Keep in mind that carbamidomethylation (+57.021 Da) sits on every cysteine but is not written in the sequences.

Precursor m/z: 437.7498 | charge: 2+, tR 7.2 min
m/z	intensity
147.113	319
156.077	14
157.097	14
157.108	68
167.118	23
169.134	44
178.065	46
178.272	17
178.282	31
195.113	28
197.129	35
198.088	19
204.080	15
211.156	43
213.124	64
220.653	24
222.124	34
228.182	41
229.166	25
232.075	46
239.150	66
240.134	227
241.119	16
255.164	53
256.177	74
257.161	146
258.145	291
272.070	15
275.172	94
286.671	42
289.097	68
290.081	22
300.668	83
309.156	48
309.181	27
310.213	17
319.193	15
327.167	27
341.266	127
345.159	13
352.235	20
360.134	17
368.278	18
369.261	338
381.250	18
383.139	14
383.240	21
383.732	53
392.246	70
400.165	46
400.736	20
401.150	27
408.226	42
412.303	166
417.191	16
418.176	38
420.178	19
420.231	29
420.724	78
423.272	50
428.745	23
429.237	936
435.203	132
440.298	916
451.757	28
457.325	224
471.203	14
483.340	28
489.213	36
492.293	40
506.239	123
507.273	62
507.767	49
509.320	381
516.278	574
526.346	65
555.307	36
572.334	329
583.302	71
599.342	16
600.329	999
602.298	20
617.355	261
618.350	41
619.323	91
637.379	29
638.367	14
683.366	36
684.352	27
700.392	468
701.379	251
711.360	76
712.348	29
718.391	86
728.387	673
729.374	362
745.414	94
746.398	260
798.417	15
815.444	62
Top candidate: RVIACQK
Reliability: 99%
Modified residues: only the fixed ones; Formula: C36H67N13O10S; Calculated mass: 873.4855 Da; Share of listed intensity explained: 61%; Order not shown by the fragments: none
Explained peaks: 147.113 = y1; 204.080 = internal AC-CO; 220.653 = b4++; 228.182 = a2; 232.075 = internal AC; 239.150 = b2-NH3; 256.177 = b2; 257.161 = y2-H2O; 258.145 = y2-NH3; 275.172 = y2; 289.097 = internal CQ; 300.668 = b5++; 341.266 = a3; 345.159 = internal IAC; 352.235 = b3-NH3; 360.134 = internal ACQ; 369.261 = b3; 412.303 = a4; 417.191 = y3-H2O; 418.176 = y3-NH3; 423.272 = b4-NH3; 428.745 = precursor-H2O++; 429.237 = precursor-NH3++; 435.203 = y3; 440.298 = b4; 489.213 = y4-NH3; 506.239 = y4; 572.334 = a5; 583.302 = b5-NH3; 600.329 = b5; 602.298 = y5-NH3; 619.323 = y5; 700.392 = a6; 711.360 = b6-NH3; 718.391 = y6; 728.387 = b6

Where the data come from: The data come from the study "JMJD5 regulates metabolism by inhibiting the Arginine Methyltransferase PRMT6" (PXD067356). Species listed for the study: Homo sapiens and Mus musculus. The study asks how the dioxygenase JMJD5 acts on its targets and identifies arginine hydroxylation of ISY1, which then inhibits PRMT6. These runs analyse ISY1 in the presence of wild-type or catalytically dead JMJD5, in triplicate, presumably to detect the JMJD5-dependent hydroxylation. Conditions of this sample: genotype: JMJD5 catalytically dead mutant. The digest was prepared with trypsin. The fragmentation method was HCD, and the measurements were made on Orbitrap Fusion Lumos.